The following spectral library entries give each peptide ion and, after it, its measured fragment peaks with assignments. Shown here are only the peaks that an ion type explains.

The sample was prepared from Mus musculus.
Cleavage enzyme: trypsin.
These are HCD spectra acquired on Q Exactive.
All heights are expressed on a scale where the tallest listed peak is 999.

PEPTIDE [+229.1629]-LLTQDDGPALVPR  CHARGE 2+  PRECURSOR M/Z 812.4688
112.09	53	R-NH3 immonium
141.10	49	int PA-CO
158.09	83	y_1-NH3
169.10	47	int PA
175.12	308	y_1
226.12	32	int GPA
230.17	999	cleaved tag
255.15	141	y_2-NH3
272.17	180	y_2
282.18	32	int PAL
315.26	212	a_1
339.20	36	int GPAL
343.25	433	b_1
371.24	39	y_3
428.34	49	a_2
456.34	214	b_2
557.39	85	b_3
652.41	32	y_6
685.44	71	b_4
709.44	982	y_7
800.47	189	b_5
824.46	109	y_8
915.50	256	b_6
972.52	44	b_7
1140.61	31	b_9
Estimated probability: 99%

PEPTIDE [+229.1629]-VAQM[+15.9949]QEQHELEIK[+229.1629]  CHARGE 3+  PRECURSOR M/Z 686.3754
101.07	57	Q immonium
110.07	504	H immonium
230.17	999	cleaved tag
301.24	170	a_1
329.24	120	b_1
376.28	597	y_1
400.28	106	b_2
489.36	228	y_2
528.33	187	b_3
600.39	61	y_3-H2O
611.37	85	b_4-CH4SO
618.40	237	y_3
731.49	246	y_4
739.43	78	b_5-CH4SO
842.52	34	y_5-H2O
860.53	150	y_5
868.48	111	b_6-CH4SO
996.53	124	b_7-CH4SO
Estimated probability: 99%

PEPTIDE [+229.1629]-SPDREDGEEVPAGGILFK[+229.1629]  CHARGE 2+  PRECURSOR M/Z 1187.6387
226.12	39	int PAG
230.17	999	cleaved tag
289.21	52	a_1
317.20	189	b_1
359.25	35	y_1-NH3
376.28	678	y_1
401.18	54	int DRE
509.31	50	int PAGGIL
523.35	465	y_2
529.28	282	b_3
636.43	339	y_3
685.38	63	b_4
806.53	49	y_5
863.55	47	y_6
911.45	43	b_6-H2O
912.43	66	b_6-NH3
923.49	124	y_15++
924.00	243	y_15++ iso1
929.45	486	b_6
1031.65	293	y_8
1032.65	331	y_8 iso1
1115.52	46	b_8
1179.13	152	precursor-NH3++
1244.55	74	b_9
1245.57	74	b_9 iso1
1445.82	131	y_12
Estimated probability: 99%

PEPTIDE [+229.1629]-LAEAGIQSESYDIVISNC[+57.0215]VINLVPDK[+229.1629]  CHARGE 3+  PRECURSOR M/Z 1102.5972
133.04	18	C(cam) immonium
136.08	76	Y immonium
183.11	16	int IS-H2O
185.16	22	int IV-CO
199.07	29	int SE-H2O
200.14	13	int IN-CO
201.12	33	int IS
202.08	13	int SN
213.16	19	int IV
217.08	30	int SE
228.13	30	int IN
229.12	13	int DI
230.17	217	cleaved tag
232.11	23	int C[+57.0215]V-CO
260.11	27	int C[+57.0215]V
275.08	25	int NC[+57.0215]
315.26	16	a_1
327.20	24	int VIN
341.22	23	int INL
343.25	46	b_1
362.11	26	int SNC[+57.0215]
366.13	42	int SYD
374.15	20	int NC[+57.0215]V
376.28	619	y_1
414.29	33	b_2
474.28	15	y_2-NH3
543.33	73	b_3
570.34	23	y_3-H2O
588.36	999	y_3
614.37	43	b_4
671.39	133	b_5
687.42	182	y_4
756.48	15	a_6
784.48	118	b_6
800.51	24	y_5
912.54	108	b_7
999.57	24	b_8
1128.61	20	b_9
1197.63	21	y_19++
1493.75	25	b_12
Estimated probability: 99%